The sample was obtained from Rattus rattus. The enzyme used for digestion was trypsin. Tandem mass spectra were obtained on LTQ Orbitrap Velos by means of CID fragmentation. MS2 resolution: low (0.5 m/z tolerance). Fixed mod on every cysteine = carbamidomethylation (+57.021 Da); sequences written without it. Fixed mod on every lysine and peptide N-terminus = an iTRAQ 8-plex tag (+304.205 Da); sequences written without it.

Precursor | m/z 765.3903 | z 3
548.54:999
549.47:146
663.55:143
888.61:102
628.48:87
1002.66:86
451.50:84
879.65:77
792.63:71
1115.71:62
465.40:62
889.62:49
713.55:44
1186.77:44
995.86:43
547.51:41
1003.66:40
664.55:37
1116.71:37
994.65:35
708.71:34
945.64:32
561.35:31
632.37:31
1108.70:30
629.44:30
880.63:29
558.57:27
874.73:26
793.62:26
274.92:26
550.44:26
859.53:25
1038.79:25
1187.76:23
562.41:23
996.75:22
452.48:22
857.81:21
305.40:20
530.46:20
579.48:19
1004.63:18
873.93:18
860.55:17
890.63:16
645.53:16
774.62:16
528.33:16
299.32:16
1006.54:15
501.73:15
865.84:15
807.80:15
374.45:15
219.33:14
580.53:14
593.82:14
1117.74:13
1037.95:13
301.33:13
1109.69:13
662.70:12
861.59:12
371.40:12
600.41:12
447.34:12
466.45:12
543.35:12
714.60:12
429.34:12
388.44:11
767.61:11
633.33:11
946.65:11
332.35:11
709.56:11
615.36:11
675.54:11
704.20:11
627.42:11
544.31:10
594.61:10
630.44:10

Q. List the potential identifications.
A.
  CYLFGGLANDSEDPK (very high)

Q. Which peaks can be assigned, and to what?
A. y2^2 274.92, y1 451.50, y1 isotope 452.48, b1 465.40, b1 isotope 466.45, y2 548.54, y2 isotope 549.47, b7^2 558.57, b2 628.48, b2 isotope 629.44, y3 663.55, y3 isotope 664.55, b10^2 708.71, a3 713.55, y4 792.63, y4 isotope 793.62, y5 879.65, y5 isotope 880.63, b4 888.61, b4 isotope 889.62, b5 945.64, b5 isotope 946.65, y6 994.65, b6 1002.66, b6 isotope 1003.66, y7 1108.70, y7 isotope 1109.69, b7 1115.71, b7 isotope 1116.71, b8 1186.77, b8 isotope 1187.76

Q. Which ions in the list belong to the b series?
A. b1, b2, b4, b5, b6, b7, b8 and b10.

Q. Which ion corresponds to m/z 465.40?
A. At m/z 465.40: b1, corresponding to the first residue (C), charge 1+.

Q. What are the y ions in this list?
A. y1, y2, y3, y4, y5, y6 and y7.